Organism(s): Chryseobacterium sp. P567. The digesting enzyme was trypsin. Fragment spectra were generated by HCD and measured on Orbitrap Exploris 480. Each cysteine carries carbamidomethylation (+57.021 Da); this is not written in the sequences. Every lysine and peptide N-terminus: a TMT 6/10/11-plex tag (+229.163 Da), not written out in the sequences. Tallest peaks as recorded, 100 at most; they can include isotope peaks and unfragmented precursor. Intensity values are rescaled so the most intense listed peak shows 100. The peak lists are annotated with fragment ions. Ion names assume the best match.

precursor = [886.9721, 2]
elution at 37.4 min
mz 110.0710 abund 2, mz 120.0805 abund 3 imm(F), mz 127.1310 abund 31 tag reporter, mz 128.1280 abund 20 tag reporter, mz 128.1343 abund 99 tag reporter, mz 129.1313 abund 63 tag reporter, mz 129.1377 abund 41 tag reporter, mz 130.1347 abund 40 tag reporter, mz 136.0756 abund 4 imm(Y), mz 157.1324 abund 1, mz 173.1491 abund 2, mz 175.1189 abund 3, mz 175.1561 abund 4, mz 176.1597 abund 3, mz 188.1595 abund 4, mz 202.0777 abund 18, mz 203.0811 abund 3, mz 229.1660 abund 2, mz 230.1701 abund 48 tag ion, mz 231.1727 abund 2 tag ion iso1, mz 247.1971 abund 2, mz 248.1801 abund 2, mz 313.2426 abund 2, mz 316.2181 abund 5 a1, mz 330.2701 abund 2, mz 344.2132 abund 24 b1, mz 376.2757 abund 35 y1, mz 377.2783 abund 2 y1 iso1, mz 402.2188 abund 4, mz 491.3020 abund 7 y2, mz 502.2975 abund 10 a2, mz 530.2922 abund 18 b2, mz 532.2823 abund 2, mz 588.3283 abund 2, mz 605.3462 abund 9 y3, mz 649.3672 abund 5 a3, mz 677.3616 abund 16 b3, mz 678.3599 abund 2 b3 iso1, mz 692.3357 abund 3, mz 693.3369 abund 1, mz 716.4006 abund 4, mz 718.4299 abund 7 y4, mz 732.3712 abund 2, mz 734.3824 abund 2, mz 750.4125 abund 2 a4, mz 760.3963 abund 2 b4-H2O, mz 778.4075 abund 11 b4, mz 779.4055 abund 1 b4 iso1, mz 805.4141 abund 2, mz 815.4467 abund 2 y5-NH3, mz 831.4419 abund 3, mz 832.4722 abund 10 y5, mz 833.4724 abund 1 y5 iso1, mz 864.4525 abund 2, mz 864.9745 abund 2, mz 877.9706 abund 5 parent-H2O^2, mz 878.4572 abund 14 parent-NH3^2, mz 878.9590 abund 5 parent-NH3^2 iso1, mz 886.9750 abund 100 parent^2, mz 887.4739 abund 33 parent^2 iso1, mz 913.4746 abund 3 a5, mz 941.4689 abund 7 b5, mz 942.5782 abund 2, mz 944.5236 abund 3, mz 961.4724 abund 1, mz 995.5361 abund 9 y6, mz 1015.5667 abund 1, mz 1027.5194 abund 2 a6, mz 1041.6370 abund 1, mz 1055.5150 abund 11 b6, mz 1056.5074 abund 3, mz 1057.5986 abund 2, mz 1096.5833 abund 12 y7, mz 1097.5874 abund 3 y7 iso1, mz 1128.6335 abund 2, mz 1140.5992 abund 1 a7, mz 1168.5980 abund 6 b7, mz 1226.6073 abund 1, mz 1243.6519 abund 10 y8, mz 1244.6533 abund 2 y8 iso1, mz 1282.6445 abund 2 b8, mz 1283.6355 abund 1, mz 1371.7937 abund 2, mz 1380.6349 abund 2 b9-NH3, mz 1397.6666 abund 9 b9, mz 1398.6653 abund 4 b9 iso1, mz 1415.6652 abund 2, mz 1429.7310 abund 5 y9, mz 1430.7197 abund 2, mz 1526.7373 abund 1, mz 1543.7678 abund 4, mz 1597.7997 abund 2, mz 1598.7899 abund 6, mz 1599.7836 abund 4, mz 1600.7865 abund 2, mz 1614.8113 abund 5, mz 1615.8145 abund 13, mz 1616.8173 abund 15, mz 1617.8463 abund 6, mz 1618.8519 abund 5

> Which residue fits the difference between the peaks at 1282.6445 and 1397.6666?
Gap 115.0221: aspartate (D), residue mass 115.0269.

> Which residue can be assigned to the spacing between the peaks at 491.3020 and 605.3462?
The interval measures 114.0442 and matches asparagine (N), residue mass 114.0429.

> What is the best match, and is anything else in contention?
NWFTYNLNDK
Confidence: confident

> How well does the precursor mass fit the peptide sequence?
Taking 886.9722 as the calculated m/z, the error equals -0.2 ppm.

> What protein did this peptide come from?
4Fe-4S dicluster domain-containing protein (EU348_18225, A0A411DRM4, Chryseobacterium indologenes), residues 897 to 906; it is shared, with other genes numbering 5.

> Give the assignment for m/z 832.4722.
The m/z 832.4722 peak is y5, meaning the last 5 residues (NLNDK), charge 1+.